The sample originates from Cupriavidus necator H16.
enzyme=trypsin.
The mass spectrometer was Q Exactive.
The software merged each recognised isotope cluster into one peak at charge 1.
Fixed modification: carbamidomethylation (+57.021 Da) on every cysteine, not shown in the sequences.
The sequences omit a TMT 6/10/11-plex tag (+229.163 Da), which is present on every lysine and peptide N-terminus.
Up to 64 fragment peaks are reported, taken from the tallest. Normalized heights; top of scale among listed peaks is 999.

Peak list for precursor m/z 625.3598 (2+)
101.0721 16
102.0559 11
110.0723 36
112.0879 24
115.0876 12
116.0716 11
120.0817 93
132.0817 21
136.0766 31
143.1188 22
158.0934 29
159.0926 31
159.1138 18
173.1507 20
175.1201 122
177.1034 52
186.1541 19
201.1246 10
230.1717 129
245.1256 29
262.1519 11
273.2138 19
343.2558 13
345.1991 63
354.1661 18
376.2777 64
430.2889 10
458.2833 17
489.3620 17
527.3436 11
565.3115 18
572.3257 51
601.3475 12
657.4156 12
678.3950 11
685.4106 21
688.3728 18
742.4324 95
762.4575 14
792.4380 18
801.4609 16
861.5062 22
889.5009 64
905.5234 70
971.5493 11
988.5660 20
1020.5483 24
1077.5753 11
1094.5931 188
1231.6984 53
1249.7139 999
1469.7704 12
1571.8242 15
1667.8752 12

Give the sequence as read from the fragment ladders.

The 2+ precursor at m/z 625.3598 corresponds to a neutral mass of 1248.705 Da.

y ladder, read from the C-terminal end, beginning with water plus a proton (19.018):
y1 175.1201: +156.1023 = R
y2 262.1519: +87.0318 = S
y? 565.3115: +303.1596 = a mass that would fit F + R
y? 678.3950: +113.0835 = L/I
y? 792.4380: +114.0430 = N
y? 905.5234: +113.0854 = L/I
What is left from the last y ion to MH+: 344.19 = D with the terminal +229.16

The b series is read from the N-terminus and starts from a proton (1.007):
b1 345.1991: +344.1918 = D with the terminal +229.16
b2 458.2833: +113.0842 = L/I
b3 572.3257: +114.0424 = N
b4 685.4106: +113.0849 = L/I
b5 742.4324: +57.0218 = G
b6 889.5009: +147.0685 = F
b7 988.5660: +99.0651 = V
Delta (MH+ - H2O - last b): 243.14 = a mass that would fit R + S

The assignment is DLNIGFVSR, and calculation gives its mass as 1248.703 Da. The mass differences alone cannot distinguish L from I.

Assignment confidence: 99%
Annotated peaks:
- parent, 1249.71
- tag ion, 230.17
- y(1), 175.12
- b(5), 742.43
- immonium F, 120.08
- y(8), 905.52
- b(6), 889.50
- b(1), 345.20
- b(3), 572.33
- y(1)-17, 158.09
- y(2)-17, 245.13
- immonium R-17, 112.09
- a(6), 861.51
- b(4), 685.41
- b(7), 988.57
- y(5), 565.31
- y(7), 792.44
- b(2), 458.28
- a(4), 657.42
- y(6), 678.40
- y(2), 262.15
- b(7)-17, 971.55
- a(2), 430.29